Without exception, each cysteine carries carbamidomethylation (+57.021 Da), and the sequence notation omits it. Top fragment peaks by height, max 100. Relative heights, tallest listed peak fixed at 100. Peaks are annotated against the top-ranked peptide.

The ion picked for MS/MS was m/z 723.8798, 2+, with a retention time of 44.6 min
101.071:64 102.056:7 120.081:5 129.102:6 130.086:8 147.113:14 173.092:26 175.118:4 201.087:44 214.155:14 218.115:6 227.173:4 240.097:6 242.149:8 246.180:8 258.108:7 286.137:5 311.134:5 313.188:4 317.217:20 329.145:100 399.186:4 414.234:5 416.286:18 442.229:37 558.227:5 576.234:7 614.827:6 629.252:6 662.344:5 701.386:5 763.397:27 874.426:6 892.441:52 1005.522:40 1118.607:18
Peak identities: {"y(1)": 147.11, "y(2)": 246.18, "y(3)": 317.22, "y(4)": 416.29, "y(6)": 662.34, "y(7)": 763.40, "y(8)": 892.44, "y(9)": 1005.52, "y(10)": 1118.61, "b(2)": 201.09, "b(3)": 329.15, "b(4)": 442.23, "y(1)-H2O": 129.10, "y(1)-NH3": 130.09, "y(8)-H2O": 874.43, "y(11)-H2O²⁺": 614.83, "b(3)-H2O": 311.13, "a(2)": 173.09, "a(4)": 414.23, "int. QL-CO": 214.16, "int. LI": 227.17, "int. EQ-H2O": 240.10, "int. QL": 242.15, "int. EQ": 258.11, "int. DVA": 286.14, "Imm-Q": 101.07, "Imm-E": 102.06}
Possible peptides:
  AEQLIETMDVAVK - 99%
Mods: none
Formula: C62H107N15O22S
Share of listed intensity explained: 92%
Bond coverage: 10 of 12
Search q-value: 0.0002
Measured neutral mass: 1445.745 Da
Specificity: one end was not made by the enzyme
Order not fixed by the main ion series: A1-E2, M8-D9

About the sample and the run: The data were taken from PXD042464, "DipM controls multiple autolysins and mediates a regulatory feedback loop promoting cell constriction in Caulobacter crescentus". Origin (species): Caulobacter vibrioides. Sample details: strain: NA1000 derivative; material: cells; extract: anti-FLAG co-immunoprecipitation after formaldehyde crosslinking. Peptides were produced with trypsin as the protease. Instrument: Q Exactive Plus (fragmentation by HCD).